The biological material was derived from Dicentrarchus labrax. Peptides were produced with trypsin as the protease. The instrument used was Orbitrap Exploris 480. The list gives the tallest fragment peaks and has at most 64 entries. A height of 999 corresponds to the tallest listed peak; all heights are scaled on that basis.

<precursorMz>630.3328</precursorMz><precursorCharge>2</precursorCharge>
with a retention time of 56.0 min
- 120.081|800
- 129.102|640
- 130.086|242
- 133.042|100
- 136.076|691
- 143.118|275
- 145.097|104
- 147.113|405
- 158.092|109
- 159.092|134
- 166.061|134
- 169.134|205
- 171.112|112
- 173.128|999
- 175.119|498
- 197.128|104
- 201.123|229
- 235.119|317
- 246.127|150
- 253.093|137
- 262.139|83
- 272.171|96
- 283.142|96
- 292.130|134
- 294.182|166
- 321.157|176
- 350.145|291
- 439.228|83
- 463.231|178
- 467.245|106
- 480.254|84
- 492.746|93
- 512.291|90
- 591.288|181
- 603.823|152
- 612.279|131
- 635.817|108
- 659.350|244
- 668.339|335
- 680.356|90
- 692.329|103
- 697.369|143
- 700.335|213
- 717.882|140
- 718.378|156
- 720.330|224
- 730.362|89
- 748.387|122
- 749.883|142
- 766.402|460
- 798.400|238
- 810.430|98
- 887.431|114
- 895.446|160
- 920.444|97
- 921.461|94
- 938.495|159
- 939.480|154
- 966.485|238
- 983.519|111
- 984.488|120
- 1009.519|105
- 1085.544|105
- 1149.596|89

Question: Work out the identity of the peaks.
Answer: {"120.081": "immonium F", "129.102": "y1-H2O", "130.086": "y1-NH3", "136.076": "immonium Y", "147.113": "y1", "294.182": "y2", "439.228": "b7-H2O^2", "467.245": "b3", "512.291": "y4", "730.362": "b6-H2O", "748.387": "b6", "895.446": "b7", "938.495": "a8", "966.485": "b8", "1085.544": "y9-H2O"}

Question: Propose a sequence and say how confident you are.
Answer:
#1 RYFPPSFAFK [confident, 99%]

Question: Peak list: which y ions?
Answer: y1, y2 and y4.

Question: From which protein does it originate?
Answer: Complement C4B (Chido/Rodgers blood group) (LOC127366977, A0A8C4ES51), residues 760 to 769.

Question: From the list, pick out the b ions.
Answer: b3, b6, b7 and b8.